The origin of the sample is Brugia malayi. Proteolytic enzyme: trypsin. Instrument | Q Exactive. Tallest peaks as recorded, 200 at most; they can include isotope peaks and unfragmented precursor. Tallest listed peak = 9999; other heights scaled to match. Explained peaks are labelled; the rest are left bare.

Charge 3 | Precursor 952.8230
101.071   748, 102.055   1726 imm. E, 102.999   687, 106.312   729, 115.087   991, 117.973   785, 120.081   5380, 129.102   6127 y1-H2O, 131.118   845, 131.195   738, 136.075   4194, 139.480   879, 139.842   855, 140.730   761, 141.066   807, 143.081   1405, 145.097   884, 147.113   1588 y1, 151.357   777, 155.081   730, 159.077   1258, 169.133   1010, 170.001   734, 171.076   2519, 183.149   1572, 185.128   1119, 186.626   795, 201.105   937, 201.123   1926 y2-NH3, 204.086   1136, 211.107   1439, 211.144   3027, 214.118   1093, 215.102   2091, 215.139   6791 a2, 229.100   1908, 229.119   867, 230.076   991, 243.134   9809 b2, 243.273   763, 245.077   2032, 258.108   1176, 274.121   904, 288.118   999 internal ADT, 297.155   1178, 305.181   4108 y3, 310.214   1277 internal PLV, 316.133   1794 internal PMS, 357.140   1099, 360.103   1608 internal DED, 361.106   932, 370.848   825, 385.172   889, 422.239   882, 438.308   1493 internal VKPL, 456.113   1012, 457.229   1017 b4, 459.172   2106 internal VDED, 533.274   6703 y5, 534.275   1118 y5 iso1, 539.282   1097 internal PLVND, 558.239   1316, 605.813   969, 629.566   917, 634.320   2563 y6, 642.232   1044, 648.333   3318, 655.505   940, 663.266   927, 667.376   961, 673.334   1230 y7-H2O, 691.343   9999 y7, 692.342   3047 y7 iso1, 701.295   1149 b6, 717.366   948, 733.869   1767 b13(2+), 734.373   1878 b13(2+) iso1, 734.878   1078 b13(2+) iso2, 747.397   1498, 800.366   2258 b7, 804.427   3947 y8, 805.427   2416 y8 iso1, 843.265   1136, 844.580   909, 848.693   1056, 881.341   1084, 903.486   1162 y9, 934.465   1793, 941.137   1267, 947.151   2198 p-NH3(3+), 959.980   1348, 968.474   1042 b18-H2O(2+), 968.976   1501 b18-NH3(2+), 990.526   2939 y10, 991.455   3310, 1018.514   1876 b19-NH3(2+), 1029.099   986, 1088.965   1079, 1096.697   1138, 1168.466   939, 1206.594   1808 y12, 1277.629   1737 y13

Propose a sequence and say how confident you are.
IEVDEDVKPLVNDLADTSVLGTPMSAK
Reliability: very strong, 99%

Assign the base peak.
The annotation at m/z 691.343 is y7, which stands for the last 7 residues (GTPMSAK), charge 1+.